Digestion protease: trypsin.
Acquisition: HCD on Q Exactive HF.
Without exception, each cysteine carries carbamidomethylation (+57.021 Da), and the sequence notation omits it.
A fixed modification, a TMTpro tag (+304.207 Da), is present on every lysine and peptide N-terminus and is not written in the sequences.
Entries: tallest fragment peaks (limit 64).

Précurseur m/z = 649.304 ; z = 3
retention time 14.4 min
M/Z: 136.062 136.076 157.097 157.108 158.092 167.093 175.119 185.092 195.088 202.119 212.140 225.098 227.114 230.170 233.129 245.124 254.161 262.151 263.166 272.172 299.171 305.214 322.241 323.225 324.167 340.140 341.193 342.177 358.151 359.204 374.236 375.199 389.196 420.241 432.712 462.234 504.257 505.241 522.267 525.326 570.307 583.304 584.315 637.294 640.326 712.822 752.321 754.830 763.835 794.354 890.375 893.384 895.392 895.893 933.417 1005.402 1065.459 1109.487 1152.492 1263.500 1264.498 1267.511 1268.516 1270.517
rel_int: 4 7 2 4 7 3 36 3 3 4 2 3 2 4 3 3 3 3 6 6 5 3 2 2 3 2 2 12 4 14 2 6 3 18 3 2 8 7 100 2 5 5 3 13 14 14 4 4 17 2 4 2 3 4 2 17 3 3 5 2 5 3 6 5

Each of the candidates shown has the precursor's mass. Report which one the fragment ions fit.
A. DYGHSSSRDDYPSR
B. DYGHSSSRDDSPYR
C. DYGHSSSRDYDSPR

A (DYGHSSSRDDYPSR). Matching the b and y ions to the spectrum gives 14 for A, 11 for B and 12 for C.

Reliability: 99%
Labelled peaks: [(175.119, "y1"), (262.151, "y2"), (359.204, "y3"), (522.267, "y4"), (637.294, "y5"), (752.321, "y6"), (763.835, "y13++"), (420.241, "b1"), (583.304, "b2"), (640.326, "b3"), (389.196, "b4++"), (432.712, "b5++"), (712.822, "b10++"), (794.354, "b11++"), (157.108, "y1-H2O"), (158.092, "y1-NH3"), (245.124, "y2-NH3"), (341.193, "y3-H2O"), (342.177, "y3-NH3"), (504.257, "y4-H2O"), (505.241, "y4-NH3"), (1065.459, "y9-NH3"), (1152.492, "y10-NH3"), (754.830, "y13-H2O++"), (157.097, "internal PS-CO"), (167.093, "internal GH-CO"), (185.092, "internal PS"), (195.088, "internal GH"), (225.098, "internal HS"), (358.151, "internal YGH"), (136.076, "Y immonium"), (305.214, "cleaved tag")]